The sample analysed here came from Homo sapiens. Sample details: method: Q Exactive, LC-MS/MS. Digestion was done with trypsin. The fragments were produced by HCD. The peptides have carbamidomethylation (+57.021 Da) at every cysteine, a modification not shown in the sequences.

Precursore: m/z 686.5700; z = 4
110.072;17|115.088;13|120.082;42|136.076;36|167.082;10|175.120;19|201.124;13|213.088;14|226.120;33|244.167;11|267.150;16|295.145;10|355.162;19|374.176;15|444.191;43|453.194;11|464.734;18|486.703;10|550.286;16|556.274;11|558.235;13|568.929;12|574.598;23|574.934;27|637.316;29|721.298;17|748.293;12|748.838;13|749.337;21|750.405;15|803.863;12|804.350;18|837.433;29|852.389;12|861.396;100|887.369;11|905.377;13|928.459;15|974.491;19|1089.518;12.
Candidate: NPMTNYTTVPQEFMDHSISPFMR
Conf.: 99%
PTMs: none
Calculated monoisotopic mass: 2742.2240 Da
Explained intensity: 74%
Backbone bonds with an ion: 12 of 22
Peaks accounted for: y14++ (861.396), b4+ (444.191), imm F (120.082), imm Y (136.076), internal PQ (226.120), y7+ (837.433), y5+ (637.316), y14+++ 13C (574.934), y14+++ (574.598), y12++ 13C (749.337), y8+ (974.491), internal PQE (355.162), y1+ (175.120), imm H (110.072), b6+ (721.298), y4+ (550.286), y6+ (750.405), b5+ (558.235), y12++ (748.838), internal TV (201.124), b8-H2O+ (905.377), y13-H2O++ (803.863), y14-H2O++ (852.389), y9+ (1089.518)